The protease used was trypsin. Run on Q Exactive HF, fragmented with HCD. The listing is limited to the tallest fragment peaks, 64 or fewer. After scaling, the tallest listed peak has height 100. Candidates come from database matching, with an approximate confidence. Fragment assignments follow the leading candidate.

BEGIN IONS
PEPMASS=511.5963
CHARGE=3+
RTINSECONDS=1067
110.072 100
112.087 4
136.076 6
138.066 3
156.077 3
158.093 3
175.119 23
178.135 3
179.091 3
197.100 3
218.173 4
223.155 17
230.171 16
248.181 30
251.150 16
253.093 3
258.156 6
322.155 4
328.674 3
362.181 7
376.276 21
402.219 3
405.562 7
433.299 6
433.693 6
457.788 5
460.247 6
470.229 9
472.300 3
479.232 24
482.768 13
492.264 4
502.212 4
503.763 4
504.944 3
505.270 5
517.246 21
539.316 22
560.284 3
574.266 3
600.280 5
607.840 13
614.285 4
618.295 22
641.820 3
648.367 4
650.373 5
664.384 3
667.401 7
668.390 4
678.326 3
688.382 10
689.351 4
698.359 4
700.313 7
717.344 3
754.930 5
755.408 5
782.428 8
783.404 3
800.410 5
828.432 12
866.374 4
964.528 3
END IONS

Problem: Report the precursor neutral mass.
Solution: 1531.767 Da. Working: subtract the proton mass 1.00728 from the m/z, then multiply by 3.

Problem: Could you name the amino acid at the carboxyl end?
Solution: The residue is lysine (K).

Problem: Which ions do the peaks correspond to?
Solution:
  376.276 y1 +K[TMT6plex]
  667.401 y3 +QY
  782.428 y4 +D
  460.247 y5^2 +H
  503.763 y6^2 +S
  641.820 y8^2 +EF
  698.359 y9^2 +L
  251.150 b2 +HL
  614.285 b5 +EFS
  866.374 b7 +HD
  433.693 b7^2
  650.373 y3-NH3
  689.351 y9-H2O^2
  362.181 b3-H2O
  223.155 a2
  110.072 H immonium
  136.076 Y immonium
  230.171 tag ion

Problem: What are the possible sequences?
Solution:
#1 HLEFSHDQYK[TMT6plex] (almost certain, 99%)